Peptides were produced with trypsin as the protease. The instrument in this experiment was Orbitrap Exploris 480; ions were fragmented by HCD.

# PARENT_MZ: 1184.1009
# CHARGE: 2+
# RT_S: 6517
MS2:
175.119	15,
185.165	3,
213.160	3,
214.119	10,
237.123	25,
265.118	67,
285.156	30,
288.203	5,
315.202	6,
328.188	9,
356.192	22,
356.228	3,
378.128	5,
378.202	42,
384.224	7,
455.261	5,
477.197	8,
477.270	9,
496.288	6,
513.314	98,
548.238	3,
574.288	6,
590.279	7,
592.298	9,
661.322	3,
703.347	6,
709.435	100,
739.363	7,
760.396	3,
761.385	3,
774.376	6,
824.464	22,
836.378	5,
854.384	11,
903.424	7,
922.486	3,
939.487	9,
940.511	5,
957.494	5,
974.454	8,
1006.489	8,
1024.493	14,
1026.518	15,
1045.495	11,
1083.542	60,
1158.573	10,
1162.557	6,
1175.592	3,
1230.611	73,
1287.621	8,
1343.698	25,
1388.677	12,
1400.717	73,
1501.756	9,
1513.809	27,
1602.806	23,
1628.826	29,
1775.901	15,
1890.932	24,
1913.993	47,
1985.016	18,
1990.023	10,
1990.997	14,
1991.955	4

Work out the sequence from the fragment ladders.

The 2+ precursor at m/z 1184.1009 corresponds to a neutral mass of 2366.187 Da.

y series, C-terminal end first, starting from the mass of water plus a proton (19.018):
y1 175.119: +156.101 = R
y2 288.203: +113.084 = L/I
y4 513.314: +225.111 = a gap, perhaps P + Q
y6 709.435: +196.121 = a gap, perhaps P + V
y7 824.464: +115.029 = D
y8 939.487: +115.023 = D
y9 1026.518: +87.031 = S
y10 1083.542: +57.024 = G
y11 1230.611: +147.069 = F
y12 1343.698: +113.087 = L/I
y13 1400.717: +57.019 = G
y14 1513.809: +113.092 = L/I
y15 1628.826: +115.017 = D
y16 1775.901: +147.075 = F
y17 1890.932: +115.031 = D
Taking the last y ion from MH+ leaves 476.26 = a gap that this step does not resolve

Starting from a proton (1.007), the b series reads from the N-terminus:
b2 265.118: +264.111 = a gap, perhaps T + Y
b3 378.202: +113.084 = L/I
b4 477.270: +99.068 = V
b5 592.298: +115.028 = D
b6 739.363: +147.065 = F
b? 1024.493: +285.130 = a gap, perhaps E + R, or V + W

That gives {264.111}LVDFDLGLFGSDD{196.121}{225.111}LR; these steps do not settle the rest. Any L could be I.

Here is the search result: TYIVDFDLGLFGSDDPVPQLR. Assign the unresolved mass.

TY weighs 264.111, for the gap of 264.111.
PV weighs 196.121, for the gap of 196.121.
PQ weighs 225.111, for the gap of 225.111.
The peptide's calculated mass is 2366.179 Da.

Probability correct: 99%
Explained peaks: y1 +R 175.119, y2 +L 288.203, y4 +PQ 513.314, y6 +PV 709.435, y7 +D 824.464, y8 +D 939.487, y9 +S 1026.518, y10 +G 1083.542, y11 +F 1230.611, y12 +L 1343.698, y13 +G 1400.717, y14 +L 1513.809, y15 +D 1628.826, y16 +F 1775.901, y17 +D 1890.932, b2 +TY 265.118, b3 +I 378.202, b4 +V 477.270, b5 +D 592.298, b6 +F 739.363, b9 +DLG 1024.493, y4-NH3 496.288, b5-H2O 574.288, b7-H2O 836.378, b9-H2O 1006.489, a2 237.123, precursor-NH3++ 1175.592, internal IV-CO 185.165, internal IV 213.160, internal IVD 328.188, internal DFD 378.128, internal VDFD 477.197